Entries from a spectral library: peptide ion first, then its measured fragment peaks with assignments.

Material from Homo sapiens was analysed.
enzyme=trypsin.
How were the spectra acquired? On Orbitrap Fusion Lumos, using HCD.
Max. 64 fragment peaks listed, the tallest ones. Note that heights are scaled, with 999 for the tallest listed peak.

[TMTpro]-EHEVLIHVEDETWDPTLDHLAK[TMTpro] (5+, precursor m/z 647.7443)
110.071 218 imm H
120.081 43
136.076 73
159.092 276 imm W
178.408 999
230.170 27
251.150 32 internal IH
285.087 45
286.162 71 b2 2+
302.113 27 internal WD
350.684 118 b3 2+
386.754 68 y4 2+
388.223 36 b7 3+
400.217 109 b4 2+
400.242 38 y8 3+
427.218 45 internal DPTL
434.257 97 b1
440.284 37
444.268 31 y5 2+
451.320 243 y1
456.760 129 b5 2+
464.260 36 b9 3+
500.809 29 y6 2+
502.937 46
509.282 36
513.302 57 b6 2+
522.357 276 y2
536.284 39
545.616 44 b11 3+
551.333 59 y7 2+
564.278 60 internal PTLDH
567.834 37
571.316 34 b2
581.313 39
581.831 137 b7 2+
599.860 317 y8 2+
614.384 71
631.364 50 b8 2+
635.442 142 y3
657.373 81 y9 2+
677.361 51 internal PTLDHL
695.886 41 b9 2+
700.359 27 b3
715.432 63
750.413 31 y10 2+
753.400 99 b10 2+
772.500 51 y4
799.428 52 b4
817.920 87 b11 2+
818.423 107 b11 2+ M+1
859.439 97 b12-H2O 2+
868.444 55 b12 2+
868.946 65 b12 2+ M+1
887.526 49 y5
891.018 53
893.527 33
912.510 89 b5
929.496 29
1018.999 35 b14 2+
1025.594 152 b6
1092.560 37
1198.706 27 y8
1821.450 39
1886.591 30
Confidence: 99%

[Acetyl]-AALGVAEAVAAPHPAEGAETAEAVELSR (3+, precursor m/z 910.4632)
110.071 98 imm H
166.061 62
175.119 40 y1
178.405 307
178.412 256
185.092 157 b2
207.124 122 internal PH-CO
235.119 417 internal PH
242.150 98 internal ALG
270.181 123 a3
272.124 78 internal AEA
288.145 69
298.176 429 b3
306.156 105 internal APH
355.197 999 b4
357.176 42 internal GVAE
371.192 57 internal VAEA
375.235 55 y3
377.193 72 internal AAPH
442.229 55
451.320 44
454.266 406 b5
504.277 50 y4
525.303 200 b6
541.297 38
654.346 152 b7
674.383 102 y6
725.383 125 b8
747.378 37
765.376 127 y15 2+
765.877 155 y15 2+ M+1
824.899 104 y16-H2O 2+
825.401 159 y16-H2O 2+ M+1
833.905 111 y16 2+
834.407 141 y16 2+ M+1
874.463 58 y8
882.431 177 y17 2+
882.933 235 y17 2+ M+1
917.951 97 y18 2+
918.451 164 y18 2+ M+1
953.468 81 y19 2+
953.969 166 y19 2+ M+1
975.510 102 y9
1003.003 87 y20 2+
1003.504 124 y20 2+ M+1
1038.520 68 y21 2+
1039.022 147 y21 2+ M+1
1103.042 51 y22 2+
1103.543 119 y22 2+ M+1
1138.560 119 y23 2+
1139.062 289 y23 2+ M+1
1188.594 48
1216.605 56 y25 2+
1217.107 125 y25 2+ M+1
1232.610 186 y12
1361.653 109 y13
1432.689 105 y14
1511.729 39 y15-H2O
1529.742 968 y15
1666.800 74 y16
1667.801 87 y16 M+1
1763.854 212 y17
1764.857 276 y17 M+1
1835.893 44
Confidence: 99%